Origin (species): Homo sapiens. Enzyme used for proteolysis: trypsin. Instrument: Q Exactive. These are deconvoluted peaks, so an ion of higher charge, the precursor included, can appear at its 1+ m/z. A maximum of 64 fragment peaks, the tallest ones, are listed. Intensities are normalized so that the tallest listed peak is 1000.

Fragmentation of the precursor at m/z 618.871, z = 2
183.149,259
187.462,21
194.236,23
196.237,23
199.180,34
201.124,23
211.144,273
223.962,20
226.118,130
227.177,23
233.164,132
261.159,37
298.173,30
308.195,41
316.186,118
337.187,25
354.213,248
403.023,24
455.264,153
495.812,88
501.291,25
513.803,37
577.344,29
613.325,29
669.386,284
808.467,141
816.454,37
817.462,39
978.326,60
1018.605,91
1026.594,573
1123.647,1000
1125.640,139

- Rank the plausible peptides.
  * IPPLFPQKPLS: confident, 99%

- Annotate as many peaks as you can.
  y3 +PLS	316.19
y6 +PQK	669.39
y7 +F	816.45
y9 +PL	1026.59
y9++	513.80
y10 +P	1123.65
b2 +IP	211.14
b3 +P	308.20
b9	1018.61
y2-H2O	201.12
y3-H2O	298.17
b9-NH3++	501.29
a2	183.15
internal PQ	226.12
internal LF-CO	233.16
internal LF	261.16
internal PQK	354.21
internal PPLF	455.26
y7 M+1	817.46

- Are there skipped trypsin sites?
  No, none.